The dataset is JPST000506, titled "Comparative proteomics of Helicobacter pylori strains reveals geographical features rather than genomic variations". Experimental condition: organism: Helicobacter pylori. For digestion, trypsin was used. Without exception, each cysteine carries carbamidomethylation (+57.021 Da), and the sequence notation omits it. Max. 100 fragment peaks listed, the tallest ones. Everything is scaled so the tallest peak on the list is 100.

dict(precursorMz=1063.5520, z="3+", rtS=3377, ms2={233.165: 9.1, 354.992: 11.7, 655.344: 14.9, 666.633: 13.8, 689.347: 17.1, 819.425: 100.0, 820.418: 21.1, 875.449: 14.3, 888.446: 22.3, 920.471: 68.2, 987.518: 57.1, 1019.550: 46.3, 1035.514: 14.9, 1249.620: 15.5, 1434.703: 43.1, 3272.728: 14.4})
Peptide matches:
* ALFEDIQAVIAEQLNVDTAQVTPEAEFVK, good
Mods: none | Share of listed intensity explained: 73% | Taxon: Helicobacter pylori | Residues whose order the peaks leave open: A1-I6, Q7-A8, I10-V16, D17-Q20, P23-K29
Interpreted peaks: 819.425: y7 | 920.471: y8 | 1019.550: y9 | 1434.703: y13 | 689.347: b6 | 888.446: b8 | 987.518: b9